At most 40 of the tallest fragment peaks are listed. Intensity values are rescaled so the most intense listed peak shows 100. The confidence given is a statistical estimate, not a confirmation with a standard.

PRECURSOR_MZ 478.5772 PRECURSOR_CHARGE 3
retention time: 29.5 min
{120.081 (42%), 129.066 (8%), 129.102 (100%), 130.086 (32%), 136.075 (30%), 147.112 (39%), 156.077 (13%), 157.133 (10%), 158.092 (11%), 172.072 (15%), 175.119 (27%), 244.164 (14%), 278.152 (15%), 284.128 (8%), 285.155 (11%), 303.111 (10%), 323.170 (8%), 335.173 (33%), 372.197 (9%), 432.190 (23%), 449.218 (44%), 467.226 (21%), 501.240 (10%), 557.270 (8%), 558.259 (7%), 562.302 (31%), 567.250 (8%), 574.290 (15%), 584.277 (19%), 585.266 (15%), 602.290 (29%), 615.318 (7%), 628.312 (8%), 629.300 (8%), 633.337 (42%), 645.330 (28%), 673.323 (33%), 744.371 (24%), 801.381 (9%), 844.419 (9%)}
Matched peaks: 147.112 (y1 +K), 278.152 (y2 +M), 335.173 (y3 +G), 449.218 (y4 +N), 562.302 (y5 +I), 633.337 (y6 +A), 372.197 (b3 +NTR), 501.240 (b4 +E), 602.290 (b5 +T), 673.323 (b6 +A), 801.381 (b7 +Q), 129.102 (y1-H2O), 130.086 (y1-NH3), 432.190 (y4-NH3), 744.371 (y7-NH3), 584.277 (b5-H2O), 585.266 (b5-NH3), 574.290 (a5), 645.330 (a6), 172.072 (int(NG)), 285.155 (int(ING)), 303.111 (int(NGM))
Call: NTRETAQAINGMK (confidence 99%)
Formula: C57H100N20O21S
Calculated mass: 1432.7093 Da
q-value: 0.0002

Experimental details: Protease: trypsin. Recorded on Q Exactive HF.